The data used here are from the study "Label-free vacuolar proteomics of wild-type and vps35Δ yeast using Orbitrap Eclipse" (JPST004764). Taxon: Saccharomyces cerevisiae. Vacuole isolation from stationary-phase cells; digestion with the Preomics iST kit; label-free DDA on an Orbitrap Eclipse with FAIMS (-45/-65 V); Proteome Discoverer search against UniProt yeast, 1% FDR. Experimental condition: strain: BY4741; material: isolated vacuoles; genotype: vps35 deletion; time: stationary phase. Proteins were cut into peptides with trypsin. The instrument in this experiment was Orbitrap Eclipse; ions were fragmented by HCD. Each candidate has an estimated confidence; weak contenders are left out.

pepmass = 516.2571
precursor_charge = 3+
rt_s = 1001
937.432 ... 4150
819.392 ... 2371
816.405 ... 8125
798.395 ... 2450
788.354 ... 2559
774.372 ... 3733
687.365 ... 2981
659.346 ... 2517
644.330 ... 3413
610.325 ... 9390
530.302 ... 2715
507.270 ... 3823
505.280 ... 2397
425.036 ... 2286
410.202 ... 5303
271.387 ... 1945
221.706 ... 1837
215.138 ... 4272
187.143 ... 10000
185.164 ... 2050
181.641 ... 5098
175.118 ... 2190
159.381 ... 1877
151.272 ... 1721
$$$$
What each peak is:
y1+: 175.118
y4+: 530.302
b5+: 610.325
y5+: 659.346
y6+: 774.372
y7+: 937.432
Peptide matches: {"IRDPQYDENIQR": "90%"}
Modifications: none | Elemental formula: C65H103N21O23 | Bond coverage: 5 of 11 | Neutral mass: 1545.749 Da